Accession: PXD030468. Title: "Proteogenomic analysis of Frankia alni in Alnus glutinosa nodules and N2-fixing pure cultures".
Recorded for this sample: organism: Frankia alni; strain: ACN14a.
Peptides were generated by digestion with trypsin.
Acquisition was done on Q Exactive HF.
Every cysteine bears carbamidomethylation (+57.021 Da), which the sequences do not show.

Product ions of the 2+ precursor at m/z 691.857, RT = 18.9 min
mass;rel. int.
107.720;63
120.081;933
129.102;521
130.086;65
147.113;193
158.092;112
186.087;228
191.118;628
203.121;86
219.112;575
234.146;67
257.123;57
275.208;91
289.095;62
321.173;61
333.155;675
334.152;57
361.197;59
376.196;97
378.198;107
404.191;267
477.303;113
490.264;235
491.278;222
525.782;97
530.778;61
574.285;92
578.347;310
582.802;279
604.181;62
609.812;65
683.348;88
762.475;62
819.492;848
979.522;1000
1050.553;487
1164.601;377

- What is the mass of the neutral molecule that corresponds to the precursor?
  The value is 1381.699 Da, the product of (m/z − 1.00728) and 2.

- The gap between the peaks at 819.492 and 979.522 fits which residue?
  The distance between the peaks is 160.030, which fits the residue mass of cysteine (C) with carbamidomethylation, 160.031.

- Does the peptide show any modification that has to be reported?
  No, none.

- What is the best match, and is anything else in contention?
  #1 FANACGAITTTKK (prob. 99%)

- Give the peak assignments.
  {"147.113": "y1", "275.208": "y2", "477.303": "y4", "578.347": "y5", "762.475": "y7", "819.492": "y8", "979.522": "y9", "490.264": "y9^2", "1050.553": "y10", "525.782": "y10^2", "1164.601": "y11", "582.802": "y11^2", "219.112": "b2", "333.155": "b3", "404.191": "b4", "129.102": "y1-H2O", "130.086": "y1-NH3", "574.285": "y11-NH3^2", "191.118": "a2", "376.196": "a4", "683.348": "p-NH3^2", "158.092": "int AN-CO", "186.087": "int AN", "257.123": "int ANA", "289.095": "int ACG", "120.081": "immonium F"}

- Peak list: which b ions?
  b2, b3 and b4.

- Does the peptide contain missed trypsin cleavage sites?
  The number of missed sites is 1: after K12.

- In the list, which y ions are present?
  y1, y2, y4, y5, y7, y8, y9, y10 and y11.